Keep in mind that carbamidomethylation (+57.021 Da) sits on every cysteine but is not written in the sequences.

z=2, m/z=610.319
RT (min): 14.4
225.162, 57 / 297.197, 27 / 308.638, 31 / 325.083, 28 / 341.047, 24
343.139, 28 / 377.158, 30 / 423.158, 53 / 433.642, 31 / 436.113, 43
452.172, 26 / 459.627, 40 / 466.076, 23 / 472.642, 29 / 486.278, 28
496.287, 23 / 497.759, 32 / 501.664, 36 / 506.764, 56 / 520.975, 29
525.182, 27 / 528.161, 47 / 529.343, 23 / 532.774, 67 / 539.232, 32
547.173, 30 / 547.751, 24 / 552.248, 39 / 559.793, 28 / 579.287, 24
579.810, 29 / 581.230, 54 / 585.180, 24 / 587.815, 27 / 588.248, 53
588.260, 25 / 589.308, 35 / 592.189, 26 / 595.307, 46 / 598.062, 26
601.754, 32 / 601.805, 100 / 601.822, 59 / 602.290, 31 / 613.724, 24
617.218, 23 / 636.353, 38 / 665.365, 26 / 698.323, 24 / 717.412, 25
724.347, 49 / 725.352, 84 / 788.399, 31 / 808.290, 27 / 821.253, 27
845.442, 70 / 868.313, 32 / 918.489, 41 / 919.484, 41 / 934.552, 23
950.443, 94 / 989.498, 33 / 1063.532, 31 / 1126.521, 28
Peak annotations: y8 (950.443), y9 +I (1063.532), b4 (496.287), b6 +EY (788.399), prec-NH3++ (601.805)
Assignment: RIPEEYSLGR
Match probability: 90%
Elemental formula: C53H86N16O17
Monoisotopic mass: 1218.6357 Da
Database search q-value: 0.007
Neutral mass: 1218.623 Da

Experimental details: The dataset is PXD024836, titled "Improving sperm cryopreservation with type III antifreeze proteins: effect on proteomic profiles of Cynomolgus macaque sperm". Sample conditions: organism: Macaca fascicularis; material: sperm. Digest: trypsin. Spectra from timsTOF Pro.